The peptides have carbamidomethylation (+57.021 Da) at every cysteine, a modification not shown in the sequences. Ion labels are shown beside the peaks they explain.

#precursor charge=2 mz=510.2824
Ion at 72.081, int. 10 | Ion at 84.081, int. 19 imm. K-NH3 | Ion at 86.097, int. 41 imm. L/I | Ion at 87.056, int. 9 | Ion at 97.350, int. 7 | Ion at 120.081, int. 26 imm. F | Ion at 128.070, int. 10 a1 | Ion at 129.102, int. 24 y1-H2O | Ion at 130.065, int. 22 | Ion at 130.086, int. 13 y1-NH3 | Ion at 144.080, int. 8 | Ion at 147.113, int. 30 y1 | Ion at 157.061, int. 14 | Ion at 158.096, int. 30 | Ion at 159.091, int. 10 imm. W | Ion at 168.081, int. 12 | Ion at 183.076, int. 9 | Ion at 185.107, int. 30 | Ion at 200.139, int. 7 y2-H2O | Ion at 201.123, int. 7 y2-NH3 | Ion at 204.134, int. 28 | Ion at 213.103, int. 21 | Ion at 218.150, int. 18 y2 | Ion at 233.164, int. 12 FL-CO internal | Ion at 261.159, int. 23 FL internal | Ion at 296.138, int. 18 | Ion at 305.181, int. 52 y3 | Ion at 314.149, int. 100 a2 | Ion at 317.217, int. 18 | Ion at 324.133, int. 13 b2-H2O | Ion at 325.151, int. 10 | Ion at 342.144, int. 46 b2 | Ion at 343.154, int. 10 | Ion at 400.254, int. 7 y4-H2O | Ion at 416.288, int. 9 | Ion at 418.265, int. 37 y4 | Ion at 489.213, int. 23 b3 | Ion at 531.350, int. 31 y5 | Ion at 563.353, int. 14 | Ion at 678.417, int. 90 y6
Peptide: (+26)-EWFLLSAK
Estimated probability: 90%
Also possible: none
Monoisotopic mass: 1018.5488 Da
Error: +1.4 ppm
Bonds covered: 6 of 7
Protein match: Glucose-6-phosphate isomerase (GPI, A0A8I3RRW0)
Position in protein: 239-246
Taxon: Canis lupus
Stretches of unproven order: E1-W2

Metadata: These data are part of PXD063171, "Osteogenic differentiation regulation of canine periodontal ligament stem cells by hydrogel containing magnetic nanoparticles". Derived from Canis lupus lupus. The study tests whether an injectable silk fibroin hydrogel containing magnetic nanohydroxyapatite and/or osteogenic growth peptide promotes osteogenic differentiation of canine periodontal ligament stem cells. Proteomics of cells cultured with the different hydrogel formulations was used to identify the signalling pathways involved. Sample details: material: periodontal ligament stem cells. The enzyme used for digestion was trypsin. Mass spectrometer used: Q Exactive.